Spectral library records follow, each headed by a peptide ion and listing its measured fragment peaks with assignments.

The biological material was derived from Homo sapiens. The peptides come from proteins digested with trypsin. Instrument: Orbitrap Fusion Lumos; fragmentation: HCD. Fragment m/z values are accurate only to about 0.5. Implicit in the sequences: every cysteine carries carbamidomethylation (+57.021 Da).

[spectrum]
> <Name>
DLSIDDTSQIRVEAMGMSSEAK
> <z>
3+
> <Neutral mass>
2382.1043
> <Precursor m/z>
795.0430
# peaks
173.09 : 300
175.14 : 119
183.10 : 89
201.12 : 879 <a2>
218.17 : 217 <y2>
229.11 : 277 <b2>
288.15 : 137 <a3>
298.15 : 285 <b3-H2O>
316.22 : 246 <b3>
340.08 : 76
368.22 : 134
385.26 : 93
411.11 : 131 <b4-H2O>
456.24 : 410 <y9++>
521.26 : 79 <y5>
648.51 : 83 <y12++>
709.27 : 114 <y7>
760.32 : 75 <b7>
777.40 : 154
778.49 : 158
785.62 : 78
812.55 : 175 <y15++>
840.38 : 80 <y8>
854.30 : 79
863.20 : 339 <y16++>
911.49 : 111 <y9>
920.62 : 357 <y17++>
921.49 : 86
969.26 : 102
970.16 : 86
977.88 : 723 <y18++>
978.55 : 871
996.70 : 87
1034.70 : 372 <y19++>
1035.56 : 96
1068.88 : 80 <y20-H2O++>
1076.10 : 124
1078.22 : 1000 <y20++>
1079.08 : 262
1132.69 : 78
How sure: 99%

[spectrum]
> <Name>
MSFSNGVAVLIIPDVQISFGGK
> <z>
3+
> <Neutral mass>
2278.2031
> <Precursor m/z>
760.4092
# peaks
199.16 : 45
213.12 : 85
227.17 : 41
312.14 : 51
397.69 : 64 <b8++>
408.20 : 52 <y4>
440.22 : 91
447.26 : 88 <b9++>
495.26 : 152 <y5>
503.91 : 72
524.28 : 247 <y10++>
525.06 : 112
553.35 : 64
608.34 : 95 <y6>
661.04 : 42
736.34 : 67 <y7>
777.30 : 49 <b8-NH3>
794.38 : 98 <b8>
795.34 : 47 <b8 isotope>
835.42 : 121 <y8>
836.38 : 54
875.34 : 82 <b9-H2O>
876.38 : 68
893.40 : 209 <b9>
894.38 : 85 <b9 isotope>
950.50 : 79 <y9>
988.49 : 70 <b10-H2O>
989.46 : 65
1006.44 : 181 <b10>
1007.46 : 74 <b10 isotope>
1015.65 : 47
1020.65 : 51
1047.48 : 1000 <y10>
1048.47 : 543 <y10 isotope>
1049.49 : 92
1119.55 : 68 <b11>
1160.63 : 121 <y11>
1161.63 : 77 <y11 isotope>
1273.69 : 65 <y12>
1274.67 : 42 <y12 isotope>
How sure: 99%